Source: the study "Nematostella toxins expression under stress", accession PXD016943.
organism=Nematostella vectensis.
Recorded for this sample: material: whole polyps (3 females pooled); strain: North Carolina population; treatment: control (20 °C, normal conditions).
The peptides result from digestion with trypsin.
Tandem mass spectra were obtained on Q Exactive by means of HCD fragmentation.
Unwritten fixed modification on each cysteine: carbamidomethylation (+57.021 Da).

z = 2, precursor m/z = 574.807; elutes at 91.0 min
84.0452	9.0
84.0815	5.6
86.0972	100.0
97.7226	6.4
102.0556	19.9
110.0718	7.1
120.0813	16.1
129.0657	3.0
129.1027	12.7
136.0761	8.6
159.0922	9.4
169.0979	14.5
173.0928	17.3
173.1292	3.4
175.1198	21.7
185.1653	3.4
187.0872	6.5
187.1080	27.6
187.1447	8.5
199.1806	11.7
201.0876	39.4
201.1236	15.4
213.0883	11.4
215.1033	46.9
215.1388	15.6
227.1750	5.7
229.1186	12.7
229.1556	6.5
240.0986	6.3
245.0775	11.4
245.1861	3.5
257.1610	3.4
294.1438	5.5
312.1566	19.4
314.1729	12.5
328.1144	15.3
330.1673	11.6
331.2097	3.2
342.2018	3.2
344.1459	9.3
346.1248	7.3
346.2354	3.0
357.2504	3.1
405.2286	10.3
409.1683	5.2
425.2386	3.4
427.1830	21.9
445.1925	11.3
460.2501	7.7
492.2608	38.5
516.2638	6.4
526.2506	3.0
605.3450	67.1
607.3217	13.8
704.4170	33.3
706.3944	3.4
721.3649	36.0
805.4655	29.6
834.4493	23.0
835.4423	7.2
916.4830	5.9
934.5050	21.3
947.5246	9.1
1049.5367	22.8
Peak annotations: 175.1198 = y(1) +R, 405.2286 = y(3) +MV, 492.2608 = y(4) +S, 605.3450 = y(5) +L, 704.4170 = y(6) +V, 805.4655 = y(7) +T, 934.5050 = y(8) +E, 1049.5367 = y(9) +D, 215.1033 = b(2) +VD, 344.1459 = b(3) +E, 445.1925 = b(4) +T, 257.1610 = y(2)-NH3, 516.2638 = y(9)-H2O++, 427.1830 = b(4)-H2O, 526.2506 = b(5)-H2O, 187.1080 = a(2), 173.1292 = int(TV-CO), 201.1236 = int(TV), 245.0775 = int(DE), 312.1566 = int(ETV-H2O), 328.1144 = int(DET-H2O), 330.1673 = int(ETV), 346.1248 = int(DET), 84.0452 = Imm-E-H2O, 86.0972 = Imm-L/I, 102.0556 = Imm-E
Sequence: VDETVLSMVR
Estimated confidence: 0.99
Modifications: none; Calculated mass: 1147.5907 Da; Share of listed intensity explained: 61%; Cleavages seen: 8 of 9; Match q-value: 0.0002; Protein: Lethal giant larvae homologue 2 domain-containing protein (NEMVEDRAFT_v1g85009, A7RKR7); Protein's organism: Nematostella vectensis; Neutral mass: 1147.599 Da; Residues whose order the peaks leave open: M8-V9